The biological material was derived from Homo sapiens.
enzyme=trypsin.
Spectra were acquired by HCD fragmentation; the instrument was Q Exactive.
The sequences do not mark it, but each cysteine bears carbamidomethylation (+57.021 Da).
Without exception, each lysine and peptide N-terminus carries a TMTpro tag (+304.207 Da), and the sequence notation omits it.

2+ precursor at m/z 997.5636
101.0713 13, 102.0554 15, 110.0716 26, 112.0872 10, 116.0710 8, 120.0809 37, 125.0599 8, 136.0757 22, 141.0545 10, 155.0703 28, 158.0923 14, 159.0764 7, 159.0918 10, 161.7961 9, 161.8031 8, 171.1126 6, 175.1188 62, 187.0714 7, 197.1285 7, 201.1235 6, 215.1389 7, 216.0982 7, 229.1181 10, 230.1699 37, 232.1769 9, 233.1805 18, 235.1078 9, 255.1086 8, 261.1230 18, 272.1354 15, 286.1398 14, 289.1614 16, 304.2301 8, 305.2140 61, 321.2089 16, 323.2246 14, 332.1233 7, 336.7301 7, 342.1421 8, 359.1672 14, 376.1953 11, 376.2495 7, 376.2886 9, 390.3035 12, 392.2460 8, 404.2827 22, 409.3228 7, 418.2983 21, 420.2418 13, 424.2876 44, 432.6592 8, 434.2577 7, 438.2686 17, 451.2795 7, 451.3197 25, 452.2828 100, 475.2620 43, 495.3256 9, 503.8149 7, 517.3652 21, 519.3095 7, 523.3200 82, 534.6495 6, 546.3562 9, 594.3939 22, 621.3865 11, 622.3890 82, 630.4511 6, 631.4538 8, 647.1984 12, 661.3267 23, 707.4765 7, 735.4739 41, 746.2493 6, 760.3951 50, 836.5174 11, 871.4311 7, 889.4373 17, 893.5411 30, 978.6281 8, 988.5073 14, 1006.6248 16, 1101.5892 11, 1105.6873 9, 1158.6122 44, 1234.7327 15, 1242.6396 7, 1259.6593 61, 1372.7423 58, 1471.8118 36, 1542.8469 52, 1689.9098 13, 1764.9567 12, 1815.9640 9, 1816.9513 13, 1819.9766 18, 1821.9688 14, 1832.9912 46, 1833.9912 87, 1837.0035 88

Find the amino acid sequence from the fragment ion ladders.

Taking the precursor at m/z 997.5636 with its charge of 2+, we get a neutral mass of 1993.113 Da.

y series read C-terminus first; origin at water plus a proton (19.018):
y1 175.1188: +156.1010 = R
y2 289.1614: +114.0426 = N
y3 376.1953: +87.0339 = S
y4 475.2620: +99.0667 = V
y ion 661.3267: +186.0647 = tentatively W, or A + D, or E + G, order unknown
y ion 760.3951: +99.0684 = V
y ion 889.4373: +129.0422 = E
y ion 988.5073: +99.0700 = V
y ion 1101.5892: +113.0819 = L/I
y ion 1158.6122: +57.0230 = G
y ion 1259.6593: +101.0471 = T
y ion 1372.7423: +113.0830 = L/I
y ion 1471.8118: +99.0695 = V
y ion 1542.8469: +71.0351 = A
From the final y ion to the full peptide (MH+): 451.27 = F with the terminal +304.21

b ions in order from the N-terminus, measured from a proton (1.007):
b1 452.2828: +451.2755 = F with the terminal +304.21
b2 523.3200: +71.0372 = A
b3 622.3890: +99.0690 = V
b4 735.4739: +113.0849 = L/I
b5 836.5174: +101.0435 = T
b6 893.5411: +57.0237 = G
b7 1006.6248: +113.0837 = L/I
b8 1105.6873: +99.0625 = V
b9 1234.7327: +129.0454 = E

Combined: FAVLTGLVEV[gap 186.0647]VSNR. These steps give only the mass of each gap. Read L as L or I.

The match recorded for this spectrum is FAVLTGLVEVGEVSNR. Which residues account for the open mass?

186.0647 Da is GE, whose residues add up to 186.064.
Whole peptide: calculated 1993.117 Da, measured 1993.113.

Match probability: 0.99
Peak identities: imm(E) (102.0554), imm(R-NH3) (112.0872), imm(F) (120.0809), y1-NH3 (158.0923), int TG (159.0764), int AV (171.1126), y1 (175.1188), int GE (187.0714), int LT-H2O (197.1285), int VE-CO (201.1235), int LT (215.1389), int VE (229.1181), y2-NH3 (272.1354), int EVG (286.1398), y2 (289.1614), intact tag (305.2140), y3-NH3 (359.1672), y3 (376.1953), a1 (424.2876), b1 (452.2828), y4 (475.2620), a2 (495.3256), b2 (523.3200), a3 (594.3939), b3 (622.3890), y6 (661.3267), a4 (707.4765), b4 (735.4739), y7 (760.3951), b5 (836.5174), y8-H2O (871.4311), y8 (889.4373), b6 (893.5411), a7 (978.6281), y9 (988.5073), b7 (1006.6248), y10 (1101.5892), b8 (1105.6873), y11 (1158.6122), b9 (1234.7327), y12-NH3 (1242.6396), y12 (1259.6593), y13 (1372.7423), y14 (1471.8118), y15 (1542.8469)